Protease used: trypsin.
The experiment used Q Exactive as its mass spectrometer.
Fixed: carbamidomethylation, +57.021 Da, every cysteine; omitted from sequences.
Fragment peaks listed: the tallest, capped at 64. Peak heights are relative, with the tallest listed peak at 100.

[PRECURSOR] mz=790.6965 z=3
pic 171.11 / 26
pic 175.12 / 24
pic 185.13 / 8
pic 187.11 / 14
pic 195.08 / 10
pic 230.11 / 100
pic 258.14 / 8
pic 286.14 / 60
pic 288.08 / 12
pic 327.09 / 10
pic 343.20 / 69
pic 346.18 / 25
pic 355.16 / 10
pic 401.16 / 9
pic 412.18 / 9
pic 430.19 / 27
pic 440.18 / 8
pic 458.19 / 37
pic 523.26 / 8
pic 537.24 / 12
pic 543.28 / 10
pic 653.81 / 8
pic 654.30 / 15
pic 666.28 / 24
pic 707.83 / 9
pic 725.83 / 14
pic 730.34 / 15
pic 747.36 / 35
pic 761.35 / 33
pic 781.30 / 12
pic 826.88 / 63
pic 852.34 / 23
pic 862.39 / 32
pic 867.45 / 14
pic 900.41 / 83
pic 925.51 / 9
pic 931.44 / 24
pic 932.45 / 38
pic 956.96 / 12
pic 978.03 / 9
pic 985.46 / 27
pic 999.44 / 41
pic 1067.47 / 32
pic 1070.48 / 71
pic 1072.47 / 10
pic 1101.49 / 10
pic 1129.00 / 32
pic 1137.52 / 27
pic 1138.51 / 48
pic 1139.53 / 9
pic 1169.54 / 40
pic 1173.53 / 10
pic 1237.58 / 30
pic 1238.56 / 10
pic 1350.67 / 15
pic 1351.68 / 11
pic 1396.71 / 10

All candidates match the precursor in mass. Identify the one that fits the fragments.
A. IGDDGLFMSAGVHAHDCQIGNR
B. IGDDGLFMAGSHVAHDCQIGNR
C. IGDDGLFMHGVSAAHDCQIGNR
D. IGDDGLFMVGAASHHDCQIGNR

Select B (IGDDGLFMAGSHVAHDCQIGNR). Matches (b and y ions) = 17 for A, 19 for B, 16 for C and 15 for D.

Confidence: high, 99%
Labelled peaks: {"y1": 175.12, "y3": 346.18, "y6": 747.36, "y7": 862.39, "y8": 999.44, "y9": 1070.48, "y10": 1169.54, "y11^2+": 653.81, "y13^2+": 725.83, "y14^2+": 761.35, "y15^2+": 826.88, "y16^2+": 900.41, "y17^2+": 956.96, "y18^2+": 985.46, "y21^2+": 1129.00, "b2": 171.11, "b3": 286.14, "b4": 401.16, "b5": 458.19, "y6-NH3": 730.34, "b5-H2O": 440.18, "a3": 258.14, "a5": 430.19, "GDD internal": 288.08}